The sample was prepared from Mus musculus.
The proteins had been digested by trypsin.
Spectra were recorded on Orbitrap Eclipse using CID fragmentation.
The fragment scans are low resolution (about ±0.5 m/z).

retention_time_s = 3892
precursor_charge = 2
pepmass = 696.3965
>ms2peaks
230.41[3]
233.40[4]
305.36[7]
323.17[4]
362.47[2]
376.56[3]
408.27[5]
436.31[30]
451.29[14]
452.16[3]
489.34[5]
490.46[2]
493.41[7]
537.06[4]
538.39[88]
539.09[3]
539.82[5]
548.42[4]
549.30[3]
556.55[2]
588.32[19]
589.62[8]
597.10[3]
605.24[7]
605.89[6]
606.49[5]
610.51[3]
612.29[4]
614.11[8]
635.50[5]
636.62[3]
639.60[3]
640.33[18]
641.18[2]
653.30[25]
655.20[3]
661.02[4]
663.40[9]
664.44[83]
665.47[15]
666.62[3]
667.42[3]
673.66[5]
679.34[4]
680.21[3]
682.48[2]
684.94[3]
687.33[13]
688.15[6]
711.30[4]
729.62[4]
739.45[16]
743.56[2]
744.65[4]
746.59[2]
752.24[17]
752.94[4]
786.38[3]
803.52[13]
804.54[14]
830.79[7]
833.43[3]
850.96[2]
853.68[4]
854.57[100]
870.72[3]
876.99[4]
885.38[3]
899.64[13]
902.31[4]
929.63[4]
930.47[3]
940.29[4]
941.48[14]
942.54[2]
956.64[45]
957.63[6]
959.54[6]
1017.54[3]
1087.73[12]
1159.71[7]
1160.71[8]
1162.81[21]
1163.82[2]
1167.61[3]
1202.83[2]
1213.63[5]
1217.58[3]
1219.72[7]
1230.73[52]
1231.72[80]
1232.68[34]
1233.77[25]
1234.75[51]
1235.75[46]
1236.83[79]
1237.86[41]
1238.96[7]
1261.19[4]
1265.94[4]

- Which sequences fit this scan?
  1) (tmtpro)-MGFVDSK(tmtpro) | 99%

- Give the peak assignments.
  408.27 [a1] | 436.31 [b1] | 451.29 [y1] | 452.16 [y1 isotope] | 493.41 [b2] | 538.39 [y2] | 612.29 [a3] | 635.50 [y3-18] | 636.62 [y3-18 isotope] | 640.33 [b3] | 641.18 [b3 isotope] | 653.30 [y3] | 687.33 [precursor-18^2+] | 739.45 [b4] | 752.24 [y4] | 854.57 [b5] | 899.64 [y5] | 941.48 [b6] | 942.54 [b6 isotope] | 956.64 [y6] | 957.63 [y6 isotope]